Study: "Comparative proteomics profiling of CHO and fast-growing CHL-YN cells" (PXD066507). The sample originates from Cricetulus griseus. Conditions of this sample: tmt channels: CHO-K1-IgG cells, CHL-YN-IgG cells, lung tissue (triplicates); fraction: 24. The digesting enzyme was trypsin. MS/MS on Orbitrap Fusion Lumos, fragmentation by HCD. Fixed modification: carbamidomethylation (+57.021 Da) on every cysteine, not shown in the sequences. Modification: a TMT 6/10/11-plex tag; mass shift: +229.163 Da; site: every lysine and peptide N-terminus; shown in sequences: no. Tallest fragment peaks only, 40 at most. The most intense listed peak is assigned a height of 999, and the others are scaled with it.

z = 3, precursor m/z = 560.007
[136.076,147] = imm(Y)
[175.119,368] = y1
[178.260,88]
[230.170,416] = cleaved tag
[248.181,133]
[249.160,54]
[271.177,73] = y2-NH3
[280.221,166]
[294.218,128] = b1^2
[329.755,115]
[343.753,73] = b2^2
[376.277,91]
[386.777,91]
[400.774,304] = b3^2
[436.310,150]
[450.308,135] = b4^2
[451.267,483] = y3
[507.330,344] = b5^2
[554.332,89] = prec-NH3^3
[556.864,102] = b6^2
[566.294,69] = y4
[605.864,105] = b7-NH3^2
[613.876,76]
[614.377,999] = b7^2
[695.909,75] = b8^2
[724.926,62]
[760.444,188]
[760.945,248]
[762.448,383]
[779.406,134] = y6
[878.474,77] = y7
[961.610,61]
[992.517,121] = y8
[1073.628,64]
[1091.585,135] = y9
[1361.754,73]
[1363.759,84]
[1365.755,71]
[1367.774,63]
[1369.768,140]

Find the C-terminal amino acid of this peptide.
R (arginine).

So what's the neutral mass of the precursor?
Computed: 1676.999 Da. Method: (m/z − 1.00728) × 3.

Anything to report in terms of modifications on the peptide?
None to report.

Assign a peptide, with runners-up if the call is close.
{"KVNVNVDYIR": 0.99}